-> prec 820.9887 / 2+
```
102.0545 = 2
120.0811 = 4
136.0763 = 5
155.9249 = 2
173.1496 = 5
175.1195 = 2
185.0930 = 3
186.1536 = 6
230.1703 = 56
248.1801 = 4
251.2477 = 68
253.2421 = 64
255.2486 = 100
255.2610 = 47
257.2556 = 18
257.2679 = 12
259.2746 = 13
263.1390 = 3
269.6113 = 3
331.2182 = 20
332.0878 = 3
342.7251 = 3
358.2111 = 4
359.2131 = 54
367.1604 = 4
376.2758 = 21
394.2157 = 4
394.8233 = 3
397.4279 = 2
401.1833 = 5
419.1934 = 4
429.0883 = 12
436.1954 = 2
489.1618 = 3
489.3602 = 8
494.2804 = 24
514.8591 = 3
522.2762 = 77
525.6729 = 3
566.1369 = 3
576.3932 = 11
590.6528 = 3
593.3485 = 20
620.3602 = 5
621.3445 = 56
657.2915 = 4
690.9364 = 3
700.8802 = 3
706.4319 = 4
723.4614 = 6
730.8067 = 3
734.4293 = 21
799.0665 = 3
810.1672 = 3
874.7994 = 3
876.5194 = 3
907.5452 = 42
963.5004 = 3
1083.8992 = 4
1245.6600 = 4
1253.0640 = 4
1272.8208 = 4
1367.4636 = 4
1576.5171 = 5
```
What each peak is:
| m/z | ion |
|---|---|
| 102.0545 | imm. E |
| 120.0811 | imm. F |
| 136.0763 | imm. Y |
| 185.0930 | internal-PS |
| 230.1703 | intact tag |
| 263.1390 | internal-YV |
| 331.2182 | a1 |
| 359.2131 | b1 |
| 376.2758 | y1 |
| 419.1934 | internal-PSFS |
| 489.3602 | y2 |
| 494.2804 | a2 |
| 522.2762 | b2 |
| 576.3932 | y3 |
| 593.3485 | a3 |
| 621.3445 | b3 |
| 706.4319 | y4-NH3 |
| 723.4614 | y4 |
| 734.4293 | b4 |
| 907.5452 | y6 |
What it could be:
1. [TMT6plex]-EYVLPSFSIK[TMT6plex]	99%
Elemental formula: C73[13C]8H127N13[15N]2O20
Theoretical neutral mass: 1639.9591 Da
Precursor error: +2.3 ppm
Backbone bonds with an ion: 8 of 9

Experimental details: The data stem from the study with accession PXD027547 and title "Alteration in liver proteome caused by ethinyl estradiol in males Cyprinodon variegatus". organism=Cyprinodon variegatus. Conditions of this sample: run type: fraction series; material: liver; sex: male; TMT mix: 5 ethinyl estradiol 100 ng/L pools and 5 solvent control (DMSO) pools; time: 7 days exposure. The peptides come from proteins digested with trypsin. The instrument in this experiment was LTQ Orbitrap Elite.